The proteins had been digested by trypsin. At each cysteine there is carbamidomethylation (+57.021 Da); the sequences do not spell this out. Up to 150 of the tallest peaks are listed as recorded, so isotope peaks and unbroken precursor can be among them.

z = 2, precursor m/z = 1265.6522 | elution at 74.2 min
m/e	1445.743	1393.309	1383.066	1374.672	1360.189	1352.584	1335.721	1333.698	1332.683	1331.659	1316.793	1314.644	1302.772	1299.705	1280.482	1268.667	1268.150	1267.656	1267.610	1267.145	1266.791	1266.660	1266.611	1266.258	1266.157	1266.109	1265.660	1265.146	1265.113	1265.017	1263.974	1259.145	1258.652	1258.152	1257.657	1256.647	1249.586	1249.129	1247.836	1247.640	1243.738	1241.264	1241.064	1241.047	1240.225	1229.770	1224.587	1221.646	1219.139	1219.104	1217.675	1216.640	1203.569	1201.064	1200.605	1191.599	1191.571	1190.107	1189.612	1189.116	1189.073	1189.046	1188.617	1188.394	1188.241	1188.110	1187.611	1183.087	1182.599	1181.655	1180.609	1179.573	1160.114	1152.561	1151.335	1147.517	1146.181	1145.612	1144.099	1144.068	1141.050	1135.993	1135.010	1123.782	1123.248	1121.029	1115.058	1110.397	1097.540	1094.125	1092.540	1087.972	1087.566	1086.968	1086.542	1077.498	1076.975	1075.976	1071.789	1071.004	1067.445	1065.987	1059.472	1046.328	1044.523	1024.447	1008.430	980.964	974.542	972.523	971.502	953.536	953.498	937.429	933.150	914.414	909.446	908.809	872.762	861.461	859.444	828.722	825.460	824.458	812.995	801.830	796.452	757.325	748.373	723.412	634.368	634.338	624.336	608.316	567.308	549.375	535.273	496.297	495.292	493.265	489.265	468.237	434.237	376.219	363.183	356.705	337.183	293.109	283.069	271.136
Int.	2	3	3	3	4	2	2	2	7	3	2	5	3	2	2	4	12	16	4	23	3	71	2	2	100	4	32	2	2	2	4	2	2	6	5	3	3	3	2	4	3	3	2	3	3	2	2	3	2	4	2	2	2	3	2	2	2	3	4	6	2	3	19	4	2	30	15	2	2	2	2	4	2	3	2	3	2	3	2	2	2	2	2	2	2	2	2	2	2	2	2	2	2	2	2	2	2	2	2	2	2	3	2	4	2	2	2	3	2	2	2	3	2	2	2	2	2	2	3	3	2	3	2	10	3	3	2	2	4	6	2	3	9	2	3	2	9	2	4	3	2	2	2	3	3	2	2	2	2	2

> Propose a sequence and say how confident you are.
  GVPQIEVTFDIDANGILNVTATDK [0.99]

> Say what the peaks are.
363.18: y3, 535.27: y5, 634.34: y6, 748.37: y7, 861.46: y8, 974.54: y9, 1145.61: y11, 1216.64: y12, 1331.66: y13, 1187.61: y22++, 495.29: b5, 624.34: b6, 723.41: b7, 824.46: b8, 971.50: b9, 1086.54: b10, 1314.64: b12, 953.50: b9-H2O, 1182.60: b11-NH3, 796.45: a8, 1256.65: parent-H2O++, 567.31: int(PQIEV), 496.30: b5 isotope, 825.46: b8 isotope, 1188.11: y22++ isotope, 1188.62: y22++ 2nd isotope, 1189.12: y22++ 3rd isotope

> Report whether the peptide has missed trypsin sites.
None present.

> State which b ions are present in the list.
b5, b6, b7, b8, b9, b10 and b12.